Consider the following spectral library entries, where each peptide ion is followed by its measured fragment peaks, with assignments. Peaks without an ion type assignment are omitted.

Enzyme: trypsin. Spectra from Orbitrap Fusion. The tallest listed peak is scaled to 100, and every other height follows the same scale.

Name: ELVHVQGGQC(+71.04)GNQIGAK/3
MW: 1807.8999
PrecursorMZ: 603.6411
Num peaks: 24
129.1021 100 y1-H2O
130.0859 14 y1-NH3
147.1125 27 y1
201.1235 7 y2-NH3
215.1386 16 a2
218.1495 6 y2
240.1340 7 b4++
243.1088 12 QGG internal
243.1324 6 b2
275.1711 26 y3
300.1287 6 GNQ internal
461.2535 22 b4-H2O
479.2616 7 b4
560.3176 14 b5-H2O
578.3342 5 b5
687.3771 33 y7
706.3824 13 b6
711.3320 14 b13++
783.8851 5 y15++
802.4190 14 b8-H2O
820.4374 14 b8
861.4250 26 y8
930.4811 7 b9-H2O
948.4872 7 b9
P(correct): 90%